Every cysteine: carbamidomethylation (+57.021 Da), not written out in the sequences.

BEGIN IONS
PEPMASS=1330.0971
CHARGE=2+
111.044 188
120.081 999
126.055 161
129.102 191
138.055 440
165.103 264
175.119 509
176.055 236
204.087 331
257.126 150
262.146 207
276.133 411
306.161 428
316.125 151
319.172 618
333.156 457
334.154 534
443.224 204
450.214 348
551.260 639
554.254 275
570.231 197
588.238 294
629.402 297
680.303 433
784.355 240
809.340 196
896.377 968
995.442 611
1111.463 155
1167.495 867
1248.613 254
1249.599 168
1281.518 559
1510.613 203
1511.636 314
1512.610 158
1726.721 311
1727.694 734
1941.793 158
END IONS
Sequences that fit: {"FQGASNLTLSETQN(+0.98)GDVSEETMGSR": "55%", "FQGASNLTLSETQ(+0.98)NGDVSEETMGSR": "30%", "FQGASNLTLSETQNGDVSEETMGSR with an M+1 precursor": "5%"}
Observed mass: 2658.180 Da
Peak labels (best match):
immonium F: 120.081
y1: 175.119
internal-QGA: 257.126
y2: 262.146
b2: 276.133
b3-NH3: 316.125
y3: 319.172
b3: 333.156
y4: 450.214
y5: 551.260
b6-NH3: 588.238
y6: 680.303
y7: 809.340
y8: 896.377
y9: 995.442
y11: 1167.495
b12: 1249.599
y14: 1511.636
y16: 1727.694

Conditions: Sample from Homo sapiens. The study maps chromatin-bound STAG1 (SA1) interaction partners in HCT116 cells with and without acute auxin-induced RAD21 (cohesin) degradation. SA1 immunoprecipitations from untreated, auxin-treated, control siRNA and SA1 siRNA cells, plus IgG mock pulldowns, were compared by label-free quantification in three biological replicates. Experimental condition: strain: HCT116 RAD21-mAID-mClover OsTIR1; material: chromatin-bound protein immunoprecipitate. The proteins had been digested by trypsin. Instrument = Q Exactive. Fragment m/z values are singly charged equivalents where a charge could be assigned, and as recorded otherwise.